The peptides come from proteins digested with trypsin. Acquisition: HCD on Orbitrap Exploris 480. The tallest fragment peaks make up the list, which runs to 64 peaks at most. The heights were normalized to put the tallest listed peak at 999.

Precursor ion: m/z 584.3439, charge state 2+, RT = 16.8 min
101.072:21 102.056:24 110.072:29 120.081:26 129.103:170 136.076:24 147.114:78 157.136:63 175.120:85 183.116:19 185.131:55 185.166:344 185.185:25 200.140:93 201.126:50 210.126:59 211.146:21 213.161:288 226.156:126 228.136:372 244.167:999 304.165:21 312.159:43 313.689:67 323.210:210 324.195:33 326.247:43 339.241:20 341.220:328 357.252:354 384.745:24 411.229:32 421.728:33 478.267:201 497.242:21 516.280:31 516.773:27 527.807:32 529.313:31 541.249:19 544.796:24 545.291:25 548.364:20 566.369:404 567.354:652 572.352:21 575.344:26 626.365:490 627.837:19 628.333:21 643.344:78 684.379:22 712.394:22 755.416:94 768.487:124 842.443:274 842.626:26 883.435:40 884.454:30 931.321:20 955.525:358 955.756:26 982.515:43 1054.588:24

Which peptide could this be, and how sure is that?
LVLSEPPKER, 99%

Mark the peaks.
immonium E 102.056; y1 175.120; a2 185.166; b2 213.161; y2 304.165; y5²⁺ 313.689; internal-PPK 323.210; b3 326.247; y7²⁺ 421.728; y8²⁺ 478.267; y9²⁺ 527.807; y4 529.313; parent-H2O²⁺ 575.344; y5 626.365; y6 755.416; y7 842.443; y8 955.525; y9 1054.588

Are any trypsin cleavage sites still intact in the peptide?
1 missed, following K8.

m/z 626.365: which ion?
m/z 626.365 is due to y5, that is, the last 5 residues (PPKER), charge 1+.

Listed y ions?
y1, y2, y4, y5, y6, y7, y8 and y9.